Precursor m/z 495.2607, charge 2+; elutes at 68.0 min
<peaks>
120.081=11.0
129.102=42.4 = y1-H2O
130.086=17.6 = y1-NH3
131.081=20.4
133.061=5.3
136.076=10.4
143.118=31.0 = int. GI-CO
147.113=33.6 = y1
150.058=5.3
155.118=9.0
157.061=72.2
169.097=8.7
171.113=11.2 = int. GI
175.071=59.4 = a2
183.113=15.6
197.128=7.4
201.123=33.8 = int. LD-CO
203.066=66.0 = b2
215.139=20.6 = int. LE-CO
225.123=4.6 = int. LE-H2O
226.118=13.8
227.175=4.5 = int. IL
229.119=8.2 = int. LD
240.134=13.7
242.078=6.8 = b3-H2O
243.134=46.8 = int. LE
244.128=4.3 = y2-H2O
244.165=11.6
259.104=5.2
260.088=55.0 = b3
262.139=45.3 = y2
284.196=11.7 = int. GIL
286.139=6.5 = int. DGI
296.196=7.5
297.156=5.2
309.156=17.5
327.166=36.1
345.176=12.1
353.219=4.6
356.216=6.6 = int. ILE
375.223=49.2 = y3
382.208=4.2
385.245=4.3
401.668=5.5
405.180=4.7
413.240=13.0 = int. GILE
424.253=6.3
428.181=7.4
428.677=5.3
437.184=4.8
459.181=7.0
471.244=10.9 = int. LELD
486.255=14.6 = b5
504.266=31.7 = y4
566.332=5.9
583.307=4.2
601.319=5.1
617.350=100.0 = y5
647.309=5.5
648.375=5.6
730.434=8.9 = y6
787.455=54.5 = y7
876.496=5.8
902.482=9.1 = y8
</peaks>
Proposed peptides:
* SDGILELDK	0.99
Elemental formula: C42H72N10O17; Theoretical neutral mass: 988.5077 Da; Error: -0.9 ppm; Share of listed intensity explained: 68%; Cleavages seen: 8 of 8; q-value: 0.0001

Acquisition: Sample organism: Marchantia polymorpha. Proteins were cut into peptides with trypsin. Instrument = Orbitrap Exploris 480; fragmentation = HCD.